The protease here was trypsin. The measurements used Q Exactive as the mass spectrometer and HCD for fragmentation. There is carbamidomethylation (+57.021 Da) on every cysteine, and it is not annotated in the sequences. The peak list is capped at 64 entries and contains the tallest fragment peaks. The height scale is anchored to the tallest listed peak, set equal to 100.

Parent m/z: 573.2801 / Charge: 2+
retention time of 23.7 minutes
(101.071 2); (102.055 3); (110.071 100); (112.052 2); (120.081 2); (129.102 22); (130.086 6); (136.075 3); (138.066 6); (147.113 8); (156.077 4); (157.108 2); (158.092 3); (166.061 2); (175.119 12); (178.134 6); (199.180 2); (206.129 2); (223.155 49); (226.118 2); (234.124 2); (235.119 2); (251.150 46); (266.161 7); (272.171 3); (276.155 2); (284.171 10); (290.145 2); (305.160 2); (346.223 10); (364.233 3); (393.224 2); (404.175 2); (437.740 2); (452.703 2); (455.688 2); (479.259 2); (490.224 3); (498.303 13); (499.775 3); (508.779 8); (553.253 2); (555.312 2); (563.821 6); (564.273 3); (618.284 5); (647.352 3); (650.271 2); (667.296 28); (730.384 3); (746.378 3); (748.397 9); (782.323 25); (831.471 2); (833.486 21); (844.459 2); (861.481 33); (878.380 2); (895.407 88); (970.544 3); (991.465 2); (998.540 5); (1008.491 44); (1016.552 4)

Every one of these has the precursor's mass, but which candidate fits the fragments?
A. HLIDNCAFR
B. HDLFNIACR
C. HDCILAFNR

Answer: A
Matches among the b and y ions: 10 for A, 2 for B and 2 for C.

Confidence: secure, 99%
Peak labels: 175.119 (y1); 393.224 (y3); 553.253 (y4); 667.296 (y5); 782.323 (y6); 895.407 (y7); 1008.491 (y8); 251.150 (b2); 364.233 (b3); 479.259 (b4); 157.108 (y1-18); 158.092 (y1-17); 305.160 (y2-17); 650.271 (y5-17); 878.380 (y7-17); 991.465 (y8-17); 346.223 (b3-18); 404.175 (b7-17(2+)); 223.155 (a2); 564.273 (precursor-18(2+)); 110.071 (Imm-H); 120.081 (Imm-F)